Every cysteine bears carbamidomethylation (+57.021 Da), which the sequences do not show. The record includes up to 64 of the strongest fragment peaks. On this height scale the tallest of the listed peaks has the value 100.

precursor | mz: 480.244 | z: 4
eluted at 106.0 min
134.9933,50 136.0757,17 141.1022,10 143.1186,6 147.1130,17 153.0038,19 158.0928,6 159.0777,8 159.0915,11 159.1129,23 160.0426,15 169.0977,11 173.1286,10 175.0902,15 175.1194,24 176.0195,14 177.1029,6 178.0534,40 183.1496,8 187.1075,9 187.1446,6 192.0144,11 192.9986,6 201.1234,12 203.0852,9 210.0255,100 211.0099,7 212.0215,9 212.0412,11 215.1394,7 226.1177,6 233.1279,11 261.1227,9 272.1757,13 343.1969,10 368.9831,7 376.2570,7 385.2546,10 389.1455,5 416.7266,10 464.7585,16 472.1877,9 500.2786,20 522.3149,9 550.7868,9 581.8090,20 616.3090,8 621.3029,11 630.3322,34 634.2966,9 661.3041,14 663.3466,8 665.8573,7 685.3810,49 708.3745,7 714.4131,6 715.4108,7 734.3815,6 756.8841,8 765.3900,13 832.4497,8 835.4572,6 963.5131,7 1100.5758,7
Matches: {"MASVNALMHQQGQHPLR": "confident"}
Elemental formula: C80H132N28O23S2
Calculated mass: 1916.9462 Da
Source protein: Oligouridylate-binding protein 1C (UBP1C, Q9LJH8)
Taxon: Arabidopsis thaliana
Explained peaks:
158.0928	y1-NH3+
175.0902	a2+
175.1194	y1+
203.0852	b2+
385.2546	y3+
522.3149	y4+
550.7868	y9++
616.3090	y10++
708.3745	y12++
756.8841	y13-NH3++
765.3900	y13++
835.4572	y7+
963.5131	y8+
1100.5758	y9+

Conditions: This one is from Arabidopsis thaliana. Recorded for this sample: material: seedlings, GFP immunoprecipitate. The peptides come from proteins digested with trypsin. What were the spectra measured on? Q Exactive Plus.